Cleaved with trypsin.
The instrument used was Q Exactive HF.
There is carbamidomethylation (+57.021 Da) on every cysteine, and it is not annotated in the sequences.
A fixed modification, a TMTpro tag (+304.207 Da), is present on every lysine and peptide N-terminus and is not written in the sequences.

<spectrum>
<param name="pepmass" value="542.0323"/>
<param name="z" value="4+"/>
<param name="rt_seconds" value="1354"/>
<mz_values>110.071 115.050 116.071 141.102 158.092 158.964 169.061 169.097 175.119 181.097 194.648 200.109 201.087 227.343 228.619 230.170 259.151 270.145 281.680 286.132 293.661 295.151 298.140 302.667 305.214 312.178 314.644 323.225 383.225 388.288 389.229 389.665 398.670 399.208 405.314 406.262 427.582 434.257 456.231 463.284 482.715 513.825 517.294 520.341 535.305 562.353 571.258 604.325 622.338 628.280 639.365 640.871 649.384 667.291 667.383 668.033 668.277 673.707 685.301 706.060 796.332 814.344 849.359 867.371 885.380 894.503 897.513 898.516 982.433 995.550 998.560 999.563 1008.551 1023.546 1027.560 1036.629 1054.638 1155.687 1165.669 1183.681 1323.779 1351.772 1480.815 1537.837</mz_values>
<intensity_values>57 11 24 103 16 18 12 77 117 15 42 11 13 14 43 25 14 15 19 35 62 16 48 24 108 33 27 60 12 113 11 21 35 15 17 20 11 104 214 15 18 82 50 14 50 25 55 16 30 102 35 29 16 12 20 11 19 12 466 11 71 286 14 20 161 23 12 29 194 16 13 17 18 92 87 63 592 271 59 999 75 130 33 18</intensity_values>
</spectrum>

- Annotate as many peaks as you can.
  [(110.071, "H immonium"), (115.050, "internal-GG"), (141.102, "internal-PA-CO"), (158.092, "y(1)-NH3"), (169.097, "internal-PA"), (175.119, "y(1)"), (200.109, "y(3)^2"), (201.087, "internal-AE"), (228.619, "y(4)^2"), (286.132, "y(5)^2"), (295.151, "y(2)-NH3"), (298.140, "internal-EPA"), (305.214, "tag ion"), (312.178, "y(2)"), (314.644, "y(6)^2"), (398.670, "y(8)-H2O^2"), (399.208, "y(3)"), (406.262, "a(1)"), (434.257, "b(1)"), (456.231, "y(4)"), (482.715, "y(10)-H2O^2"), (517.294, "b(2)-H2O"), (520.341, "internal-SK"), (535.305, "b(2)"), (562.353, "internal-KE"), (571.258, "y(5)"), (604.325, "b(3)-H2O"), (622.338, "b(3)"), (628.280, "y(6)"), (640.871, "b(6)^2"), (649.384, "internal-SKE"), (667.291, "y(7)-H2O"), (667.383, "b(7)-H2O^2"), (668.277, "y(7)-NH3"), (685.301, "y(7)"), (796.332, "y(8)-H2O"), (814.344, "y(8)"), (867.371, "y(9)-H2O"), (885.380, "y(9)"), (982.433, "y(10)"), (1036.629, "b(4)-H2O"), (1054.638, "b(4)"), (1155.687, "a(5)"), (1165.669, "b(5)-H2O"), (1183.681, "b(5)"), (1323.779, "a(7)"), (1351.772, "b(7)"), (1480.815, "b(8)"), (1537.837, "b(9)")]

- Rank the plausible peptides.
  ETSKEPAEGGDGSHR
Assignment confidence: 0.99
Also possible: n/a

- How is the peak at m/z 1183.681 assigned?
  At m/z 1183.681: b(5), corresponding to the first 5 residues (ETSKE), charge 1+.